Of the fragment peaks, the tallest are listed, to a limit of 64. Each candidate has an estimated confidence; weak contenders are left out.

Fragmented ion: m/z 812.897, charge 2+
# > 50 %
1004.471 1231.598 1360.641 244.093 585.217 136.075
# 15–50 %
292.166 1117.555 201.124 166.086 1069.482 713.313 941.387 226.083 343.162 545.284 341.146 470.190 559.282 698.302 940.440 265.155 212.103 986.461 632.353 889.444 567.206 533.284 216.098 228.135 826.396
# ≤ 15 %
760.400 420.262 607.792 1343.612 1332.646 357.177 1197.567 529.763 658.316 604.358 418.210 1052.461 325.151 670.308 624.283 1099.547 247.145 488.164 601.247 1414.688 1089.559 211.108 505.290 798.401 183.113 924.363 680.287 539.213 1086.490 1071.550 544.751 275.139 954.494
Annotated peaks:
ion	m/z
y1 +F	166.09
y2 +V	265.16
b2 +YK	292.17
b3 +K	420.26
b6 +PNE	760.40
b7 +E	889.44
b8 +D	1004.47
b9 +I	1117.56
b9^2+	559.28
b10 +N	1231.60
b11 +E	1360.64
y2-H2O	247.15
y11-H2O^2+	658.32
b2-NH3	275.14
b8-H2O	986.46
b9-H2O	1099.55
b10-NH3^2+	607.79
b11-NH3	1343.61
a9	1089.56
a11	1332.65
PN internal	212.10
NE-CO internal	216.10
NE-H2O internal	226.08
IN internal	228.14
NE internal	244.09
PNE internal	341.15
DIN internal	343.16
INE internal	357.18
PNEE internal	470.19
NEED internal	488.16
PNEED internal	585.22
PNEEDI internal	698.30
imm. Y	136.08
Putative IDs:
- YKKPNEEDINEVF: 99%
Elemental formula: C73H109N17O25; Bonds covered: 9 of 12; Neutral mass: 1623.779 Da

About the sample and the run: Source organism: Caenorhabditis elegans. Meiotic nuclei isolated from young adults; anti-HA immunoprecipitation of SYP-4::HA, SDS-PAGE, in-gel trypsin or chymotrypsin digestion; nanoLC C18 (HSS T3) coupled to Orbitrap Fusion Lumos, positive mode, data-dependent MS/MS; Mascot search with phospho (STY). Sample conditions: strain: syp-4::ha(ie29); gfp::cosa-1(meIs8); genotype: HA-tagged SYP-4, GFP-tagged COSA-1; material: meiotic nuclei from germline; time: young adult (48 hours after L1); medium: peptone-enriched nematode growth medium with E. coli OP50; treatment: bait: anti-HA antibody (SYP-4::HA); extract: anti-HA immunoprecipitation, in-gel digestion. The proteins had been digested by chymotrypsin.